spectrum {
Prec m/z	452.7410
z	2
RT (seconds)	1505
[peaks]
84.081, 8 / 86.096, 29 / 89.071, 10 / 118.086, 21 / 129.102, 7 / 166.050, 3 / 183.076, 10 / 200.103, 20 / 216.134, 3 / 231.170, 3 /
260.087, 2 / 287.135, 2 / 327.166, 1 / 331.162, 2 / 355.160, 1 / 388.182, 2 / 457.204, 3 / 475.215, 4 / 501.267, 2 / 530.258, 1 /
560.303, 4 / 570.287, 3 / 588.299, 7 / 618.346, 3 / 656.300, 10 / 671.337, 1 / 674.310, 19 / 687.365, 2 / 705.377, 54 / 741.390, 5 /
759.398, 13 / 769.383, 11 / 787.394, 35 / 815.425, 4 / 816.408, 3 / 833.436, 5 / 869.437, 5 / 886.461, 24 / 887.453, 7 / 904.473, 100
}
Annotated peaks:
118.086 → y1
231.170 → y2
618.346 → y6
705.377 → y7
833.436 → y8
200.103 → b2
287.135 → b3
530.258 → b5
674.310 → b7
787.394 → b8
687.365 → y7-H2O
815.425 → y8-H2O
816.408 → y8-NH3
183.076 → b2-NH3
656.300 → b7-H2O
769.383 → b8-H2O
759.398 → a8
904.473 → p
216.134 → SK internal
260.087 → DGS internal
331.162 → SKD internal
388.182 → SKDG internal
84.081 → imm. K-NH3
86.096 → imm. L/I
Possible peptides:
* AQSKDGSIV (prob. 99%)
PTMs: none
Calculated monoisotopic mass: 903.4662 Da
Error: +1.4 ppm
Intensity explained: 80%
Bond coverage: 6 of 8
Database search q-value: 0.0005
Protein: Coxsackievirus and adenovirus receptor (CXADR, P78310)
Taxon: Homo sapiens
Residues whose order the peaks leave open: K4-D5, G6-S7

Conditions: Sample: Homo sapiens. Sample conditions: run type: fraction series; strain: SK-N-MC expressing HLA-A*02:01; material: cells; health: Ewing sarcoma; treatment: untreated; extract: HLA class I peptides (bb7.2 immunoprecipitation); fraction: 9. Measurement was carried out with no protease digestion. Measured on Orbitrap Fusion.